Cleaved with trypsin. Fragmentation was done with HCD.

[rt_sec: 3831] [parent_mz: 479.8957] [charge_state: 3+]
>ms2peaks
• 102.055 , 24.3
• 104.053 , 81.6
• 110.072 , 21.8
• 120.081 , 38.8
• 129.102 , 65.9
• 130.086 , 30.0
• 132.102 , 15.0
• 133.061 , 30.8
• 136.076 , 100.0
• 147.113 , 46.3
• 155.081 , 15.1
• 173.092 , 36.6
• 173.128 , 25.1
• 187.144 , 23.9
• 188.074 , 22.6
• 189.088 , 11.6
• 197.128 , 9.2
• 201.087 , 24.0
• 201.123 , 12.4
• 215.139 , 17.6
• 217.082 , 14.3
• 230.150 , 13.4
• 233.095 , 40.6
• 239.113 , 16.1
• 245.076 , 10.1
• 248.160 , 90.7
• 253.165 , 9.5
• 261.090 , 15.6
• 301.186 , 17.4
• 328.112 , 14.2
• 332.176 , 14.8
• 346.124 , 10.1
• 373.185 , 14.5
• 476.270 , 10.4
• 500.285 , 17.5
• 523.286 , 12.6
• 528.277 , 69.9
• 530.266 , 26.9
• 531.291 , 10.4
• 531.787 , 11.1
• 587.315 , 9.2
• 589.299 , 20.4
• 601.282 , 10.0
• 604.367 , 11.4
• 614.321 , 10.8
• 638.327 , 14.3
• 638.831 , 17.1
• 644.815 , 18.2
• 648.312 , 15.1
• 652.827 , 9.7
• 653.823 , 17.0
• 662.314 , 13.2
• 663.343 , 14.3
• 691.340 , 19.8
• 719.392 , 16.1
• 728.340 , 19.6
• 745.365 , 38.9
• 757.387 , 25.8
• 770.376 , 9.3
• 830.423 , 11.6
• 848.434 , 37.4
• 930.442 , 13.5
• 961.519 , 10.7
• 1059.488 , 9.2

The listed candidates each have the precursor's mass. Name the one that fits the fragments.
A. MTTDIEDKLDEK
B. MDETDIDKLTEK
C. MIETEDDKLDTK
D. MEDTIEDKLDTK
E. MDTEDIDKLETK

MEDTIEDKLDTK, option D. b and y ions with a match: 3 for A, 4 for B, 6 for C, 11 for D and 4 for E.

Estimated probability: 99%
Annotated peaks: y2 248.160, M immonium 104.053, y1-H2O 129.102, y1 147.113, a2 233.095, y7 848.434, y3-H2O(2+) 173.092, y1-NH3 130.086, E immonium 102.055, y10(2+) 589.299, y11-H2O(2+) 644.815, y11(2+) 653.823, y6 719.392, b2 261.090, internal-EDT-H2O 328.112, y2-H2O 230.150, y7-H2O 830.423, y5 604.367, y9(2+) 531.787, y8 961.519, y4 476.270, internal-EDT 346.124